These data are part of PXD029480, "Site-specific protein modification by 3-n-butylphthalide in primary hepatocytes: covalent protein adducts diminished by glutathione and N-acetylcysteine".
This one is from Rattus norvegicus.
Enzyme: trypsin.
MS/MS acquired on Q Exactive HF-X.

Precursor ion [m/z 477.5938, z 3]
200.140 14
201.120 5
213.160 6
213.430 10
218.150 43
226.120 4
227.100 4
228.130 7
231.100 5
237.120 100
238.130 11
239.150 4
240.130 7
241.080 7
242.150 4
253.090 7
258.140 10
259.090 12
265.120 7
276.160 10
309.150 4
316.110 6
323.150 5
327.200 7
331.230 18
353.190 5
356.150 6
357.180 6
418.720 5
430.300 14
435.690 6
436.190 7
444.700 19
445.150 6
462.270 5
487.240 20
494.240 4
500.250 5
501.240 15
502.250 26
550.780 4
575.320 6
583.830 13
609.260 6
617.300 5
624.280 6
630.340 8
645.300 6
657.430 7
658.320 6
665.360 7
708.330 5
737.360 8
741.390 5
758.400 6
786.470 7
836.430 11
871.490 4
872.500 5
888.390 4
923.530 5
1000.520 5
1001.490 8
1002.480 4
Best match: TYKDHENIVIAK 0.99
Modified residues: none | Elemental formula: C64H103N17O20 | Calculated monoisotopic mass: 1429.7565 Da | Precursor error: +2.1 ppm | Explained intensity: 56% | Bond coverage: 9 of 11 | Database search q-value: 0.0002 | Species: Rattus norvegicus | Measured neutral mass: 1429.760 Da | Specificity: one end was not made by the enzyme
Assignments:
218.15  y2
331.23  y3
430.30  y4
657.43  y6
786.47  y7
923.53  y8
462.27  y8 2+
583.83  y10 2+
665.36  y11 2+
265.12  b2
645.30  b5
323.15  b5 2+
888.39  b7
444.70  b7 2+
501.24  b8 2+
550.78  b9 2+
200.14  y2-H2O
201.12  y2-NH3
575.32  y10-NH3 2+
435.69  b7-H2O 2+
436.19  b7-NH3 2+
237.12  a2
617.30  a5
213.16  internal-IV
327.20  internal-NIV
357.18  internal-ENI
494.24  internal-HENI